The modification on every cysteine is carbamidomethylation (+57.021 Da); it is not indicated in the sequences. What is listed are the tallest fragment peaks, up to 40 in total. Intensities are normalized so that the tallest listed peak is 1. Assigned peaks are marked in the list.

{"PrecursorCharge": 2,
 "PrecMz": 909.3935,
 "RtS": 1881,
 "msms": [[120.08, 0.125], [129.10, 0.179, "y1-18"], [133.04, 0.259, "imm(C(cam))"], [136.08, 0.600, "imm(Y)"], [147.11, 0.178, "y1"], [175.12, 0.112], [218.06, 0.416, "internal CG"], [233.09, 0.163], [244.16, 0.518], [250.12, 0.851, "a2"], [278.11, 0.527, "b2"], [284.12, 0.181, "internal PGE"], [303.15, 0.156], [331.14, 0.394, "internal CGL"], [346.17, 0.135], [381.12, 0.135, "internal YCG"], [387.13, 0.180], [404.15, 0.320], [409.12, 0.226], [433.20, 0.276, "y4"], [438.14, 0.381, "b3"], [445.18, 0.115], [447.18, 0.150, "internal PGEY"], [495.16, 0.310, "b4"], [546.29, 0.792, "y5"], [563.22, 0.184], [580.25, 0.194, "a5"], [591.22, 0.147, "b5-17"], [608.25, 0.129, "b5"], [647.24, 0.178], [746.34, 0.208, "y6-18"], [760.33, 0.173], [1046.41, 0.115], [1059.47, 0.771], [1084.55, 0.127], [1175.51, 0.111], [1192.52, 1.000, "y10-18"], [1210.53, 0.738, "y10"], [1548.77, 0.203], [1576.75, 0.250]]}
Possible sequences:
  NYCGLPGEYW[Dioxidation]LGNDK	probable
Modified residues: dioxidation on W10 | Elemental formula: C80H112N20O27S | Matched intensity: 66% | Backbone bonds with an ion: 7 of 14 | Source protein: Fibrinogen beta chain (FGB, P02675) | Location: 314-328 | Protein's organism: Homo sapiens | Precursor neutral mass: 1816.772 Da | Order taken from the database: N1-Y2, P6-W10, G12-D14

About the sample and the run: The sample is from Homo sapiens. Sample details: material: cord blood serum; clinical group: HLA-conferred type 1 diabetes risk; time: birth. Proteolysis was carried out with trypsin. Setup: Q Exactive HF, HCD.